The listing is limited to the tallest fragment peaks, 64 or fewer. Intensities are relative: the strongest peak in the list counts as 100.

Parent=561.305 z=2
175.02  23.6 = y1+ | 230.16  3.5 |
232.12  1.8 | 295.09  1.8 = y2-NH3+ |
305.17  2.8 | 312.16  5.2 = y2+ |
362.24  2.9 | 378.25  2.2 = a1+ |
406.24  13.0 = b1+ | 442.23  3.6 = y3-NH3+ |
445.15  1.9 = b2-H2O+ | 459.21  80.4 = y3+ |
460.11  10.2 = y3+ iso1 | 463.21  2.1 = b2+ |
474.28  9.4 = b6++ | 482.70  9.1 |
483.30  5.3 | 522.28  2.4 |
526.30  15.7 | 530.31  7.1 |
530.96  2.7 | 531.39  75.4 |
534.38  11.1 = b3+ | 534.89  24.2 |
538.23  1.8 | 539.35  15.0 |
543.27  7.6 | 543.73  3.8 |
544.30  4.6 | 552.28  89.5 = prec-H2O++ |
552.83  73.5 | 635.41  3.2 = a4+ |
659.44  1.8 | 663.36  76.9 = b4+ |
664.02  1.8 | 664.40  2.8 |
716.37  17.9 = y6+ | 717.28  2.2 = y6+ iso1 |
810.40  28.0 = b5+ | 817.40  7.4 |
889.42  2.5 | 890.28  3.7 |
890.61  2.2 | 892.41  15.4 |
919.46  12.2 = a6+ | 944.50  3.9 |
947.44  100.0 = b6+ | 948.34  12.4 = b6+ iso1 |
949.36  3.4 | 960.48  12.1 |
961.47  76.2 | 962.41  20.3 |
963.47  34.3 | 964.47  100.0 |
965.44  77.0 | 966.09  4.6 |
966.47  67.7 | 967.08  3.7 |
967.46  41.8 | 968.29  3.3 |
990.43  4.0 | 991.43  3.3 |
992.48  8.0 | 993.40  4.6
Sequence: (+304.21)-TGAEFHR
Probability: 99%
PTMs: a TMTpro tag on the N-terminus
Elemental formula: C43[13C]7H77N13[15N]2O14
Calculated mass: 1120.5950 Da
Share of listed intensity explained: 40%
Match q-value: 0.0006
Source protein: Elongation factor G (fusA, A0ABY3WDV1)
Protein positions: 145-151
Organism: Streptomyces formicae
Observed mass: 1120.595 Da

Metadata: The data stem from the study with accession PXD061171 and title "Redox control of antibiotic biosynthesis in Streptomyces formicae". Sample from Streptomyces formicae. Experimental condition: material: whole-cell biomass; medium: SFM agar; time: 5 days growth. The peptides come from proteins digested with trypsin. Spectra from Orbitrap Eclipse, fragmentation method CID. Fragments were measured at unit resolution, so match them within 0.5 m/z.